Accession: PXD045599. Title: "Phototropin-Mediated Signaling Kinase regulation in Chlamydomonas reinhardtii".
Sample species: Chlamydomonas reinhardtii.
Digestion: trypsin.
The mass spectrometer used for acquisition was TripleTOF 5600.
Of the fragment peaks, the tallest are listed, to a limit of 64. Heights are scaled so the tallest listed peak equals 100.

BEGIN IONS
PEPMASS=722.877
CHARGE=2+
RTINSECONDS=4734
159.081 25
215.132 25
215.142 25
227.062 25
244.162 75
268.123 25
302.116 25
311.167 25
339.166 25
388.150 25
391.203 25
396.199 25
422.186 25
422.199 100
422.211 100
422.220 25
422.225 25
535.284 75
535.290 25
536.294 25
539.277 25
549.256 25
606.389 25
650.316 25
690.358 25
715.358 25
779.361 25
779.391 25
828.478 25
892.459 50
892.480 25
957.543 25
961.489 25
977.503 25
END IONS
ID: [Gln->pyro-Glu]-QGVATLLETTGM[Oxidation]PK
Estimated confidence: probable
Alternatives: -
Modifications: cyclisation to pyroglutamate on the N-terminus and oxidation on M12
Elemental formula: C62H105N15O22S
Calculated mass: 1443.7279 Da
Explained intensity: 36%
Backbone bonds with an ion: 6 of 13
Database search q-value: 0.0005
Taxon: Chlamydomonas reinhardtii
Observed mass: 1443.739 Da
Residues whose order the peaks leave open: Q1-A4, T5-L6, T9-G11, P13-K14
Peak annotations:
422.199 b5-H2O
244.162 y2
892.459 y8
302.116 int GM[Oxidation]P
339.166 b4
391.203 y3
535.290 b6-H2O
650.316 y6
715.358 y7-CH4SO
779.361 y7